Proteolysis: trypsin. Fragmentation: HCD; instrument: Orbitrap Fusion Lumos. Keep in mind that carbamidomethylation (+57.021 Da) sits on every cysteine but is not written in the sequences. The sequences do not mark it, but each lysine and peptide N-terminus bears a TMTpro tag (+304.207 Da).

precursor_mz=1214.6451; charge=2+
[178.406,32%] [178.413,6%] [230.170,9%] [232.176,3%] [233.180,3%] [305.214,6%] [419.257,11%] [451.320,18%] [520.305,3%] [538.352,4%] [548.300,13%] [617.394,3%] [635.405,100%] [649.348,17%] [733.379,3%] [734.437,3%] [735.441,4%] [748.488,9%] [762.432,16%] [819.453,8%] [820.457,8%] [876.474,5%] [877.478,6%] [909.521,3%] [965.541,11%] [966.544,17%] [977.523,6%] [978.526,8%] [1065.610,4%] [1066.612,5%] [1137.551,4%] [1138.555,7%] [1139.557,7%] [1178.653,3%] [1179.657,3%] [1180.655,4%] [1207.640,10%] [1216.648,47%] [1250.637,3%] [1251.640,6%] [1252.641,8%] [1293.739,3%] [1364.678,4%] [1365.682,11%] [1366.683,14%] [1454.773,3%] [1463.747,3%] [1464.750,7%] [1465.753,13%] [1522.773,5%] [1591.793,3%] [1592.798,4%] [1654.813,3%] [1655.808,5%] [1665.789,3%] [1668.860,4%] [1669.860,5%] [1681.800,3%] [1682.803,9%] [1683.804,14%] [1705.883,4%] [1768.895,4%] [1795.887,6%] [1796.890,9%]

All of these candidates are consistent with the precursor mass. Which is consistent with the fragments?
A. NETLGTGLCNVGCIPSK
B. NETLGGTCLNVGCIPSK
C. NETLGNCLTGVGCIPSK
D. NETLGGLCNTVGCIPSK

NETLGGTCLNVGCIPSK, choice B.

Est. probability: 0.99
Peak labels: 305.214 is whole tag, 419.257 is b1, 451.320 is y1, 520.305 is a2, 538.352 is y2, 548.300 is b2, 617.394 is y3-H2O, 635.405 is y3, 649.348 is b3, 734.437 is a4, 748.488 is y4, 762.432 is b4, 819.453 is b5, 820.457 is b5 M+1, 876.474 is b6, 965.541 is y6, 977.523 is b7, 1137.551 is b8, 1178.653 is y8, 1179.657 is y8 M+1, 1180.655 is y8 M+2, 1250.637 is b9, 1364.678 is b10, 1463.747 is b11, 1592.798 is y12-NH3